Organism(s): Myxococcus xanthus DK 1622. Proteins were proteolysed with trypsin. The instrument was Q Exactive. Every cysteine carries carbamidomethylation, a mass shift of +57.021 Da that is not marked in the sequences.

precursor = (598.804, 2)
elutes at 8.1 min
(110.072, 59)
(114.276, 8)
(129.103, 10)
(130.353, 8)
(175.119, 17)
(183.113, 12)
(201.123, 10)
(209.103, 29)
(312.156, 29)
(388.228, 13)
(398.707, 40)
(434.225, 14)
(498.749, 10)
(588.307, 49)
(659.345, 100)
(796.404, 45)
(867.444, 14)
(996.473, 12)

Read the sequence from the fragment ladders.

Precursor neutral mass is 1195.593 Da (m/z 598.804, charge state 2+).

The y ions, taken from the C-terminus, build up from water plus a proton (19.018):
y1 175.119: +156.101 = R
y? 388.228: +213.109 = a gap (could be G + R, or N + V, in either order)
y? 588.307: +200.079 = a gap (could be A + E, in either order)
y? 659.345: +71.038 = A
y? 796.404: +137.059 = H
y? 867.444: +71.040 = A
y? 996.473: +129.029 = E
Final y -> MH+: 200.13 = a gap (could be L/I + S, or T + V, in either order)

Result: <gap 200.13>EAHA<gap 200.079><gap 213.109>R, incomplete where a mass is shown.

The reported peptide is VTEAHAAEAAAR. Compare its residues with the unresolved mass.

Gap 200.13 -> VT (200.116)
Gap 200.079 -> AE (200.080)
Gap 213.109 -> AAA (213.111)
Total: 1195.595 Da calculated, 1195.593 Da from the precursor.

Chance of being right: 99%
Peak identities: 110.072 -> Imm-H, 175.119 -> y1, 183.113 -> b2-H2O, 201.123 -> b2, 209.103 -> internal-AH, 312.156 -> b3-H2O, 388.228 -> y4, 398.707 -> y8++, 434.225 -> y9++, 498.749 -> y10++, 588.307 -> y6, 659.345 -> y7, 796.404 -> y8, 867.444 -> y9, 996.473 -> y10